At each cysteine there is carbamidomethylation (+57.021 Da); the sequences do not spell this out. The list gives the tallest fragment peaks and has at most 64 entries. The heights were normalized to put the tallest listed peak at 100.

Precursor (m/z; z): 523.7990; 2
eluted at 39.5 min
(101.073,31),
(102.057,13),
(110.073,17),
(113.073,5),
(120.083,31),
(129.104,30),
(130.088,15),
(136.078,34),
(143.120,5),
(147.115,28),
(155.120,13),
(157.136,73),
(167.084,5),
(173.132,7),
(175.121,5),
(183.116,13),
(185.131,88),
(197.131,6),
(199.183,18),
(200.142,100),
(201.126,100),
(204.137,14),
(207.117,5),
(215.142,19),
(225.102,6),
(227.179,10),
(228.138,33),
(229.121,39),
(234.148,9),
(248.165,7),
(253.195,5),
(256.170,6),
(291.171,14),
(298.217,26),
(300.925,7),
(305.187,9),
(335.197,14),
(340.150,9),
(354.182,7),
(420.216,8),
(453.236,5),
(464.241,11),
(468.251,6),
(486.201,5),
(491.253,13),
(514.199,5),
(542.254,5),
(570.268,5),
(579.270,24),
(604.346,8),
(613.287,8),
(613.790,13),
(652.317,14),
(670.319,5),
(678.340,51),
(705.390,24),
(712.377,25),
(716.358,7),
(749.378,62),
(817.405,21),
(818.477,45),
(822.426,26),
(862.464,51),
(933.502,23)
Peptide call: LALAVDETSK
Confidence: 99%
Alternative assignments: n/a
Modified residues: none; Precursor mass error: +17.1 ppm; Share of listed intensity explained: 39%; Bonds covered: 9 of 9; Protein match: RNA pseudouridylate synthase (BTBSAS_90089, A0A1D2LPP1); Residues the ladder does not order: none
Peaks accounted for: [(147.115, "y(1) +K"), (234.148, "y(2) +S"), (335.197, "y(3) +T"), (464.241, "y(4) +E"), (579.270, "y(5) +D"), (678.340, "y(6) +V"), (749.378, "y(7) +A"), (862.464, "y(8) +L"), (933.502, "y(9) +A"), (185.131, "b(2) +LA"), (298.217, "b(3) +L"), (129.104, "y(1)-H2O"), (130.088, "y(1)-NH3"), (157.136, "a(2)"), (256.170, "internal ALA"), (102.057, "Imm-E")]

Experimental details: Sample conditions: material: bacterial cells; medium: meat simulation medium; time: exponential growth phase. Digestion of the proteins employed trypsin. The spectra come from Q Exactive HF-X, and fragmentation was by HCD.